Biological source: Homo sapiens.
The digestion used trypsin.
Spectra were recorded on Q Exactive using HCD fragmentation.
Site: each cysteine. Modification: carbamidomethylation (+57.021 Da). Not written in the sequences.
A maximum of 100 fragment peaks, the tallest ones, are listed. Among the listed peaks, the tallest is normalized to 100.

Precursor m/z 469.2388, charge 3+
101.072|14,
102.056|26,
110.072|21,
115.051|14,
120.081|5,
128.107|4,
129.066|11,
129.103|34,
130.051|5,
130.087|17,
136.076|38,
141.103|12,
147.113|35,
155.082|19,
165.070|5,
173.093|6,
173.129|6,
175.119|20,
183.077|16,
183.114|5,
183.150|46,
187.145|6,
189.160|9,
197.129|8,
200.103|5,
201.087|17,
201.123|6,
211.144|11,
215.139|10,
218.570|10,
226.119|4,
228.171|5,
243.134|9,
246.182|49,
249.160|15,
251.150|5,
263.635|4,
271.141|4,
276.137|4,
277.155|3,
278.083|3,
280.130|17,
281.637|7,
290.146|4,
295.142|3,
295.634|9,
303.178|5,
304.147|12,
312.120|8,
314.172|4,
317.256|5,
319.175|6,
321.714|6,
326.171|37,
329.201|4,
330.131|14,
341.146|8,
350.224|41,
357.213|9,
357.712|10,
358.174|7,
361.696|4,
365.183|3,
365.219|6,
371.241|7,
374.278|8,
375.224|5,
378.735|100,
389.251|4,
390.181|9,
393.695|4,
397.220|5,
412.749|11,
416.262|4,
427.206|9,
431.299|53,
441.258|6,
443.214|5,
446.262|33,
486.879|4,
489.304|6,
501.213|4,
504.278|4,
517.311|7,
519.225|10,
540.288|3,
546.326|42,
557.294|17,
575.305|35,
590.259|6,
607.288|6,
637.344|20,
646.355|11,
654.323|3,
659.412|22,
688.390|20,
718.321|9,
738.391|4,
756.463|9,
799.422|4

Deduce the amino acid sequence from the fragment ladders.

Since the precursor at m/z 469.2388 has charge 3+, its neutral mass is 1404.695 Da.

The y-ion series, read from the C-terminus, with a start of 19.018 (water plus a proton):
y1 147.113: +128.095 = K
y2 246.182: +99.069 = V
y3 375.224: +129.042 = E
y4 446.262: +71.038 = A
y5 575.305: +129.043 = E
y6 688.390: +113.085 = L/I
Between the last y ion and the whole peptide (MH+): 717.31 = a gap (residues unknown)

Reading from the N-terminal end, the b series starts at a proton (1.007):
b 390.181: +389.174 = a gap (residues unknown)
b 519.225: +129.044 = E
b 590.259: +71.034 = A
b 718.321: +128.062 = Q

These singly charged ions give only part of the sequence: <389.174>EAQLEAEVK. Leu and Ile weigh the same, so both are written L.

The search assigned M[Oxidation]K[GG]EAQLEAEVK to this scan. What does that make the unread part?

The gap of 389.174 is M[Oxidation]K[GG], calculated 389.173.
The whole peptide comes to 1404.692 Da, against 1404.695 measured.

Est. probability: 99%
Fragment matches: 246.182 y2, 147.113 y1, 575.305 y5, 129.103 y1-H2O, 446.262 y4, 102.056 immonium E, 688.390 y6, 130.087 y1-NH3, 557.294 y5-H2O, 101.072 immonium Q, 330.131 internal EAE, 519.225 b3, 718.321 b5, 295.634 b4(2+), 390.181 b2, 357.213 y3-H2O, 312.120 internal EAE-H2O, 590.259 b4, 228.171 y2-H2O, 375.224 y3, 443.214 internal LEAE, 314.172 internal LEA, 501.213 b3-H2O, 799.422 y7-NH3, 654.323 b5-CH4SO